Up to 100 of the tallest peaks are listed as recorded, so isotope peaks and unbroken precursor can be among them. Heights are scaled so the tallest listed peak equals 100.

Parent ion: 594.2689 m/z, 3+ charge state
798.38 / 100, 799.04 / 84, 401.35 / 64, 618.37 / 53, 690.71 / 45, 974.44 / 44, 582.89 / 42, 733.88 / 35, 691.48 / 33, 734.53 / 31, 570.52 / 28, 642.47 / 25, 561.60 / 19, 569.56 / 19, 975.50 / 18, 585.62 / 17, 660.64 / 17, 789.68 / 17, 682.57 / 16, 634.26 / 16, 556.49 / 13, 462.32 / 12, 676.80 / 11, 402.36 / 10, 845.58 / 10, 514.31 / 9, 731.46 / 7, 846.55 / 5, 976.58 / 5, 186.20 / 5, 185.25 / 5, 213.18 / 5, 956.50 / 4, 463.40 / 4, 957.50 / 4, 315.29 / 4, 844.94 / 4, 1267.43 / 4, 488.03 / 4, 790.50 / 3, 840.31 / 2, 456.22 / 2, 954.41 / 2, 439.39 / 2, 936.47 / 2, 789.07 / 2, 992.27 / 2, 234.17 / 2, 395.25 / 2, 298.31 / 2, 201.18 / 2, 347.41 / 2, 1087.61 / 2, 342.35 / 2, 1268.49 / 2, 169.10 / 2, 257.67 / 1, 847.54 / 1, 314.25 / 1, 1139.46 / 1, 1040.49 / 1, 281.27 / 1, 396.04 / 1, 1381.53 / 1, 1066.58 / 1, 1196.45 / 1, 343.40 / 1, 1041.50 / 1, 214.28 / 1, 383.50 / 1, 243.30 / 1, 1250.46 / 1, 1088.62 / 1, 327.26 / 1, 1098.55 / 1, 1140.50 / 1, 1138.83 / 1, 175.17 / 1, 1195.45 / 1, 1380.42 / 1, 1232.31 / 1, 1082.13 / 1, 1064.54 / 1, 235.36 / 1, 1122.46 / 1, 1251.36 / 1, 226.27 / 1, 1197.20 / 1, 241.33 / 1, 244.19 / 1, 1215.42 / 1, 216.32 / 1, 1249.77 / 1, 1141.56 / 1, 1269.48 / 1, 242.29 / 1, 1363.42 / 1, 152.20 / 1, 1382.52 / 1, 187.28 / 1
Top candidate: GQQ(+0.98)FDDHYFGAIPER
Confidence in the match: highly likely
Other contenders: none found
Calculated mass: 1779.7853 Da; Share of listed intensity explained: 54%; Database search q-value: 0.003; From protein: Glutamine synthetase type III (C7K08_08565, A0A2P7EDN9); Residues: 252-266; Neutral mass: 1779.785 Da
Marked peaks:
m/z 798.38: y(13) 2+
m/z 401.35: y(3)
m/z 690.71: b(12) 2+
m/z 974.44: b(8)-H2O
m/z 733.88: y(12) 2+
m/z 570.52: b(9) 2+
m/z 642.47: y(6)
m/z 561.60: b(9)-H2O 2+
m/z 975.50: b(8)-H2O 13C
m/z 585.62: y(5)
m/z 660.64: y(11) 2+
m/z 789.68: y(7) or y(13)-H2O 2+
m/z 634.26: b(11) 2+
m/z 462.32: b(4)
m/z 402.36: y(3) 13C
m/z 514.31: y(4)
m/z 186.20: b(2)
m/z 463.40: b(4) 13C
m/z 315.29: b(3)
m/z 488.03: b(8)-H2O 2+

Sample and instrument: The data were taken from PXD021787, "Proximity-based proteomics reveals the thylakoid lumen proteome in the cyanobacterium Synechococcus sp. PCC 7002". The study's record names Synechococcus sp. and Picosynechococcus sp. PCC 7002. Sample details: strain: PCC 7002; material: cells; medium: A+ medium, 37 °C, continuous light; treatment: biotin-phenol 2.5 mM 30 min then H2O2 10 mM 1 min (APEX2 labelling); extract: streptavidin enrichment of biotinylated proteins, on-bead trypsin digest. Proteins were proteolysed with trypsin. Analysis was carried out on Q Exactive HF-X. MS2 resolution: low (0.5 m/z tolerance).